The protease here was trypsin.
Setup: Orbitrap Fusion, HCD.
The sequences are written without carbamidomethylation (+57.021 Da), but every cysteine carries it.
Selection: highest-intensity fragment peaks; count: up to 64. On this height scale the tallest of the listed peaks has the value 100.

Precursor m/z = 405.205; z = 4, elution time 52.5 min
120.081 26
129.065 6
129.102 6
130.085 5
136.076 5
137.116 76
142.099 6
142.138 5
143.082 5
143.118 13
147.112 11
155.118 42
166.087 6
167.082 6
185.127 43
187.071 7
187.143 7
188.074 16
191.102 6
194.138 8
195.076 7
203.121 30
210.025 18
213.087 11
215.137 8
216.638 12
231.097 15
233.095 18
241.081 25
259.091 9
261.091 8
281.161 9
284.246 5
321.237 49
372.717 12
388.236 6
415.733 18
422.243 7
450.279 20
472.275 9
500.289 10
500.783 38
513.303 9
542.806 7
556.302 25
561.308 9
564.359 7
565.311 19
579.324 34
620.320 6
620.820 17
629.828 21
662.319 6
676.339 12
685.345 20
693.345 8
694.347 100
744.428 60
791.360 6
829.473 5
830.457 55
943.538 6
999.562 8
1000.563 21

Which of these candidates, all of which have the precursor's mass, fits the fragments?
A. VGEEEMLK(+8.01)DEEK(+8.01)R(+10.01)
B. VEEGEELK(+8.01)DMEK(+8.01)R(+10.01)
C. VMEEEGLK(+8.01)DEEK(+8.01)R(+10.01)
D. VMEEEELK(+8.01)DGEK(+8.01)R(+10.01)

C, peptide VMEEEGLK(+8.01)DEEK(+8.01)R(+10.01). The matched b and y ions number 9 for A, 3 for B, 13 for C and 8 for D.

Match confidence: firm, 99%
Labelled peaks:
- 185.127: y1
- 187.071: int(EG)
- 203.121: a2
- 216.638: y3-H2O²⁺
- 231.097: int(EE-CO)
- 233.095: int(ME-CO)
- 241.081: int(EE-H2O)
- 259.091: int(EE)
- 261.091: int(ME)
- 281.161: y4-H2O²⁺
- 321.237: y2
- 415.733: y6²⁺
- 450.279: y3
- 472.275: y7²⁺
- 500.783: y8²⁺
- 556.302: y9-H2O²⁺
- 561.308: y4-H2O
- 565.311: y9²⁺
- 579.324: y4
- 620.820: y10-H2O²⁺
- 629.828: y10²⁺
- 676.339: y5-H2O
- 685.345: y11-H2O²⁺
- 694.347: y5
- 830.457: y6
- 943.538: y7
- 1000.563: y8